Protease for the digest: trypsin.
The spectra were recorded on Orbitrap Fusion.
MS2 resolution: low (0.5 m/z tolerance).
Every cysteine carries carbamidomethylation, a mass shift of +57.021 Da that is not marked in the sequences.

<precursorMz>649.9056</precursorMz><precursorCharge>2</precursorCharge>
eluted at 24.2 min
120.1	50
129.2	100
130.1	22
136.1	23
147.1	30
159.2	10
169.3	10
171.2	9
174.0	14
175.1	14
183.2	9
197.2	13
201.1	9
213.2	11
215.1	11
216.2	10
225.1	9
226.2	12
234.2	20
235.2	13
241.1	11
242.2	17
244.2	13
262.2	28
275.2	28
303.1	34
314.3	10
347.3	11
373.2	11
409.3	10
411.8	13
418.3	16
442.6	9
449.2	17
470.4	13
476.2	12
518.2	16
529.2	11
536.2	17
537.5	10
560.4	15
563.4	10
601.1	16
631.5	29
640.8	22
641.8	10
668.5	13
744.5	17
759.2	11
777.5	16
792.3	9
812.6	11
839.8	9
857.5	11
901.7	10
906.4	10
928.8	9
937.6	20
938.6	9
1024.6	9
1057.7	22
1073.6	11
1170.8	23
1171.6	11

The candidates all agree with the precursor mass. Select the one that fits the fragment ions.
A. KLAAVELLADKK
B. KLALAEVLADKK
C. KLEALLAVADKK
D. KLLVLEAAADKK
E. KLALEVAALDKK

Answer: C, KLEALLAVADKK. The counts of b and y ions that match are 7 for A, 7 for B, 15 for C, 7 for D and 9 for E.

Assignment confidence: 99%
Matched peaks:
y1-H2O+: 129.2
y1+: 147.1
y6+: 631.5
y2+: 275.2
y11+: 1170.8
y10+: 1057.7
precursor-H2O++: 640.8
y7+: 744.5
b2+: 242.2
y5+: 560.4
b6+: 668.5
y8+: 857.5
y11+ isotope: 1171.6
y9+: 928.8
b10+: 1024.6
b2-NH3+: 225.1